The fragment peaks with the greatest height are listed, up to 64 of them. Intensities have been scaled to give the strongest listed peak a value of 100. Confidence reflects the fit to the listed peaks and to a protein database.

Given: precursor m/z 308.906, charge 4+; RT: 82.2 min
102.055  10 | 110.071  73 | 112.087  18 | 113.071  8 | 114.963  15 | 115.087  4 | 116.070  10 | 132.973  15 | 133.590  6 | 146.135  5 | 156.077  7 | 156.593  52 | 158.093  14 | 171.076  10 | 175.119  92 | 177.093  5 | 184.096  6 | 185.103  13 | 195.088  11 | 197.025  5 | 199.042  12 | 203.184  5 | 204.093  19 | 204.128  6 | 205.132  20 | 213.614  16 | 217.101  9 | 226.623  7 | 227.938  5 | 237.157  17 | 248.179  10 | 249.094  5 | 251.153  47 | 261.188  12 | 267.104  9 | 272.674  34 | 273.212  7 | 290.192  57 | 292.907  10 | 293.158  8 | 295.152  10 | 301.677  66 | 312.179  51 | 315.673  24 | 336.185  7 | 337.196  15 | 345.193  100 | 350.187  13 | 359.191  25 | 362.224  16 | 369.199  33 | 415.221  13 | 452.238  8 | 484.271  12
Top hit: (+229.16)-DRESM(+15.99)GHR
Conf.: secure, 99%
Mods: a TMT 6/10/11-plex tag on the N-terminus and oxidation on M5; Theoretical neutral mass: 1231.5931 Da; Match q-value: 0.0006; Source protein: Heterogeneous nuclear ribonucleoprotein F (Hnrnpf, Q9Z2X1); Protein positions: 74-81; Taxon: Mus musculus; Order not shown by the fragments: none
What each peak is: 102.06 imm. E; 110.07 imm. H; 112.09 imm. R-NH3; 156.59 y2++; 158.09 y1-NH3; 175.12 y1; 185.10 y3++; 195.09 internal GH; 251.15 b2++; 292.91 prec-CH4SO++++; 293.16 prec-CH4SO++++ 13C; 295.15 y2-NH3; 312.18 y2; 315.67 b3++; 345.19 b1; 350.19 b4-H2O++; 359.19 b4++; 369.20 y3; 452.24 y4-CH4SO; 484.27 b2-NH3

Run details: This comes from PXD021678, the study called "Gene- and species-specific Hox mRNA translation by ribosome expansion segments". Sample from Mus musculus. Experimental condition: strain: C3H/10T1/2; material: cell lysate; extract: 4xS1m aptamer RNA pulldown, RNase A eluate. Cleavage enzyme: trypsin. Instrument: LTQ Orbitrap Elite, HCD.